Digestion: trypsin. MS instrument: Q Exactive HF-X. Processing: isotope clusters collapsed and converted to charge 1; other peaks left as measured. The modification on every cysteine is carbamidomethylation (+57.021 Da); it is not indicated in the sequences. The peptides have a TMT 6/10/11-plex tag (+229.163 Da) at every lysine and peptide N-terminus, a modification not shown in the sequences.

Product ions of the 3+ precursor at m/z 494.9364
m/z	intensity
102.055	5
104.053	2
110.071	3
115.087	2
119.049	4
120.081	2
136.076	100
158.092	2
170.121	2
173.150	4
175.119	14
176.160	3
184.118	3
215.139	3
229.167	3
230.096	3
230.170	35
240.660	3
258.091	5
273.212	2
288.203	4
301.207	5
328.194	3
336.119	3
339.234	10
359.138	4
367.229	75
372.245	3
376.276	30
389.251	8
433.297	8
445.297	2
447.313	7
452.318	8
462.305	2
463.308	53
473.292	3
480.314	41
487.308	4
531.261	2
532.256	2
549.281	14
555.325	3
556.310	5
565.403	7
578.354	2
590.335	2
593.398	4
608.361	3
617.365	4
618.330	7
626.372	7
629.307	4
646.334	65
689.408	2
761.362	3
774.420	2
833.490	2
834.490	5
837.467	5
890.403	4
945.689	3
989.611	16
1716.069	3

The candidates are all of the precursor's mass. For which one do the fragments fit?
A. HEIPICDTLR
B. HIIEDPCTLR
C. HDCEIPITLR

B.

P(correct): 0.99
Peak identities: y1+ +R at 175.119, y2+ +L at 288.203, y3+ +T at 389.251, y4+ +C at 549.281, y5+ +P at 646.334, y6+ +D at 761.362, y7+ +E at 890.403, b1+ +H at 367.229, b1++ at 184.118, b2+ +I at 480.314, b2++ at 240.660, b3+ +I at 593.398, b5+ +ED at 837.467, y1-NH3+ at 158.092, y4-NH3+ at 532.256, y5-NH3+ at 629.307, b2-H2O+ at 462.305, a1+ at 339.234, a2+ at 452.318, a3+ at 565.403, TL internal at 215.139, PC-CO internal at 230.096, PC internal at 258.091, PCT internal at 359.138, E immonium at 102.055, H immonium at 110.071, intact tag at 230.170